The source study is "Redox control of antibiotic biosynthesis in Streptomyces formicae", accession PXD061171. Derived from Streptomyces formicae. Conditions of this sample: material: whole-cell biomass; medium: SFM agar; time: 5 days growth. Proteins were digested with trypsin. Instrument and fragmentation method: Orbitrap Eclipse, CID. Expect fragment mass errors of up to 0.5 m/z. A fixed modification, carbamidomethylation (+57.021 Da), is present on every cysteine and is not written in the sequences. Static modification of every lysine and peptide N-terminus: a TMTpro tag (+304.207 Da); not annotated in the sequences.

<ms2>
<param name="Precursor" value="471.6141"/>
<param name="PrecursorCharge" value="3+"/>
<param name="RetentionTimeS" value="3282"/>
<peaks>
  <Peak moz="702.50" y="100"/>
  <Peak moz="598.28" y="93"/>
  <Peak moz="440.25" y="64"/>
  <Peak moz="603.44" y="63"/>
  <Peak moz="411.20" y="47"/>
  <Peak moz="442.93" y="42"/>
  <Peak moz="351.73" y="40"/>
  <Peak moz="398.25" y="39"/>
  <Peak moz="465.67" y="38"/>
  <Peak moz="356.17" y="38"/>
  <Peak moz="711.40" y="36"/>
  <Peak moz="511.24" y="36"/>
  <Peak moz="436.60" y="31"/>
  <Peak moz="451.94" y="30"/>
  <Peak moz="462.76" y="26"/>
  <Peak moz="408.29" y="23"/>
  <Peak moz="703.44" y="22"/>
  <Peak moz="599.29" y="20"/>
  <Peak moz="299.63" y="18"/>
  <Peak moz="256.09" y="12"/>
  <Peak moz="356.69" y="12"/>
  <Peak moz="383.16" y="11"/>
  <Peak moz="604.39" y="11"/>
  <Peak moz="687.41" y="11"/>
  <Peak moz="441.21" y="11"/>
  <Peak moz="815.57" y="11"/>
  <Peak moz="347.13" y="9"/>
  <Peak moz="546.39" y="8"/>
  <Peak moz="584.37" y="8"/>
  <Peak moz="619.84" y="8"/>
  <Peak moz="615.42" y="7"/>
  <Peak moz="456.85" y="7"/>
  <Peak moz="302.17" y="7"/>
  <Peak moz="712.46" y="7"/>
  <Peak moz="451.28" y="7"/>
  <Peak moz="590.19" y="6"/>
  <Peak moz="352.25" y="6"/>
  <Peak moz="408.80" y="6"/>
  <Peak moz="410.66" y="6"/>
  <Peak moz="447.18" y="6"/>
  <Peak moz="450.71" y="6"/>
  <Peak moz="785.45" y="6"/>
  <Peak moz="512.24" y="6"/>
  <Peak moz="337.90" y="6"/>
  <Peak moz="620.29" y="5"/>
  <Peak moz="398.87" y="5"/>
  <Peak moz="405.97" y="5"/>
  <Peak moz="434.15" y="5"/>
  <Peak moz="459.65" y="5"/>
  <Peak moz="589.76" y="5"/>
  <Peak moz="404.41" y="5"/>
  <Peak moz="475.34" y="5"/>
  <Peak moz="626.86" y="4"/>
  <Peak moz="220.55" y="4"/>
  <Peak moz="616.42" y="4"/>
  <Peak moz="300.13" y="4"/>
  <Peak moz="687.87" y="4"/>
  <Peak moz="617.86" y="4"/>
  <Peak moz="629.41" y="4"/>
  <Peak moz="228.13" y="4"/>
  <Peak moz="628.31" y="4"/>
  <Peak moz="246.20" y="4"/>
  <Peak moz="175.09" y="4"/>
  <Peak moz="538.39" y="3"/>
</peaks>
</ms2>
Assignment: VAAGVLSAGHAR 99%
Modifications: only the fixed ones | Elemental formula: C55[13C]7H106N18[15N]2O17 | Theoretical neutral mass: 1411.8220 Da | Matched intensity: 67% | Bonds covered: 11 of 11 | Neutral mass: 1411.820 Da
Ions assigned: y(1) (175.09) | y(2)-H2O (228.13) | y(2) (246.20) | y(5)++ (256.09) | y(6)++ (299.63) | y(7)++ (356.17) | y(3) (383.16) | b(1) (404.41) | b(6)++ (408.29) | y(4) (440.25) | y(4) M+1 (441.21) | b(7)-H2O++ (442.93) | b(7)++ (451.94) | precursor-H2O+++ (465.67) | b(2) (475.34) | y(5) (511.24) | y(5) M+1 (512.24) | b(3) (546.39) | b(10)++ (584.37) | y(6) (598.28) | y(6) M+1 (599.29) | b(4) (603.44) | b(4) M+1 (604.39) | b(11)++ (619.84) | b(5) (702.50) | b(5) M+1 (703.44) | y(7) (711.40) | y(7) M+1 (712.46) | b(6) (815.57)